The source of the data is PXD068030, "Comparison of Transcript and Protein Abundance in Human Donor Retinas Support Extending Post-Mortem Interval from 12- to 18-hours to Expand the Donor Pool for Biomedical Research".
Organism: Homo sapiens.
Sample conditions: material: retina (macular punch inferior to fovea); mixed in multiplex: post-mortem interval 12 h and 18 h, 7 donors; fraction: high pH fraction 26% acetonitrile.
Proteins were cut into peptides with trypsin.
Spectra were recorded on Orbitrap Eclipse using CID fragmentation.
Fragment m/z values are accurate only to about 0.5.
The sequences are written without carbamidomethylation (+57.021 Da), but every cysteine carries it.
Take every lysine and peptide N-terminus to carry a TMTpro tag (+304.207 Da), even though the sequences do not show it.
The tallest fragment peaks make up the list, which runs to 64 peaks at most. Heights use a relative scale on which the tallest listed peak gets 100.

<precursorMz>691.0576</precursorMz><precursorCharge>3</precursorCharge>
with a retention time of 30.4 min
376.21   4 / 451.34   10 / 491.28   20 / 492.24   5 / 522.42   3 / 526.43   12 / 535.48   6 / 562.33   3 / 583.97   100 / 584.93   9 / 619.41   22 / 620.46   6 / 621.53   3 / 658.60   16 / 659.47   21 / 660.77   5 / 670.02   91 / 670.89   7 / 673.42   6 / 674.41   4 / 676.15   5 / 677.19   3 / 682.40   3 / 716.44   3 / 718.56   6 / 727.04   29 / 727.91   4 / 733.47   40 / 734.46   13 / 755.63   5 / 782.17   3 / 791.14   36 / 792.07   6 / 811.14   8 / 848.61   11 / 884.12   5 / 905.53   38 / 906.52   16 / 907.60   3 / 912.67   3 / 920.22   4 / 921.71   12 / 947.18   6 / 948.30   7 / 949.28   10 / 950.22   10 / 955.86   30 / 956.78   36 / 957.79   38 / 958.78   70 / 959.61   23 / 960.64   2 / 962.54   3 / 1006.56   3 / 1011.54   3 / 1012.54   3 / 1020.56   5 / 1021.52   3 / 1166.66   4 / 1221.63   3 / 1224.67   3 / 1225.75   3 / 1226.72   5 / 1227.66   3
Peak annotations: y1 = 451.34, y2 = 522.42, y3 = 619.41, y4 = 733.47, y6 = 905.53, y7 = 1020.56, y9²⁺ = 755.63, y10²⁺ = 791.14, b1 = 376.21, b2 = 491.28, b3 = 562.33, b5²⁺ = 526.43, b6 = 1166.66, b6²⁺ = 583.97, b8²⁺ = 670.02, b11²⁺ = 811.14, y4-NH3 = 716.44, y8²⁺ or b9²⁺ = 727.04, y11²⁺ or y5 = 848.61, b2 13C = 492.24, y3 13C = 620.46, y4 13C = 734.46, y6 13C = 906.52, y7 13C = 1021.52
Assignment: ADAGKDGN[Deamidated]NPAK
Confidence in the match: fairly confident
Lower-ranked matches: ADAGKDGNN[Deamidated]PAK [doubtful]
The site of the modification is ambiguous.
Molecular formula: C70[13C]21H150N18[15N]6O29
Calculated monoisotopic mass: 2070.1527 Da
Precursor mass error: -0.8 ppm
Matched intensity: 55%
Bond coverage: 9 of 11
Source protein: High mobility group nucleosome-binding domain-containing protein 4 (HMGN4, O00479)
Position in protein: 60-71
Taxon: Homo sapiens
Order taken from the database: G4-K5, G7-N8